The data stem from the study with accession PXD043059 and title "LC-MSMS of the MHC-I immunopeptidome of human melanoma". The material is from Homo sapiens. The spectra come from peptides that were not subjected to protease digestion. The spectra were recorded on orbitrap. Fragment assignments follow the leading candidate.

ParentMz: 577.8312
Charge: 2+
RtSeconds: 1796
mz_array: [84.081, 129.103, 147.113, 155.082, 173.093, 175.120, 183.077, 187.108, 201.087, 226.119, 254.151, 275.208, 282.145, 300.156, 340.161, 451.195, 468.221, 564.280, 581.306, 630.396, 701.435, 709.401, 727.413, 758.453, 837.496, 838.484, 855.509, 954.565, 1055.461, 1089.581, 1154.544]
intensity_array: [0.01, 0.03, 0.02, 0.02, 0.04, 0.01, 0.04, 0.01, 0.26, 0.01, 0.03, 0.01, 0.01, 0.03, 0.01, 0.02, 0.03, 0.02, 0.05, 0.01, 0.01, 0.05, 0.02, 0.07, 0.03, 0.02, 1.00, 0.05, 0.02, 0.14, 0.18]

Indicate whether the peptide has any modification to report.
Nope.

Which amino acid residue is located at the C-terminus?
Lysine, i.e. K.

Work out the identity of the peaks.
855.509 = y9; 201.087 = b2; 758.453 = y8; 173.093 = a2; 183.077 = b2-H2O; 129.103 = y1-H2O; 254.151 = int VPG; 300.156 = b3; 468.221 = int PGANGA; 147.113 = y1; 838.484 = y9-NH3; 155.082 = int PG; 630.396 = y6; 282.145 = b3-H2O; 84.081 = imm(K-NH3); 701.435 = y7; 275.208 = y2; 340.161 = int PGAN; 226.119 = int PGA

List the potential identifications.
1) EAVPGANGAIKK (0.99)

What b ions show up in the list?
b2 and b3.

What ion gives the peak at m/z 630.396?
At m/z 630.396 the ion is y6, which denotes the last 6 residues (NGAIKK), charge 1+.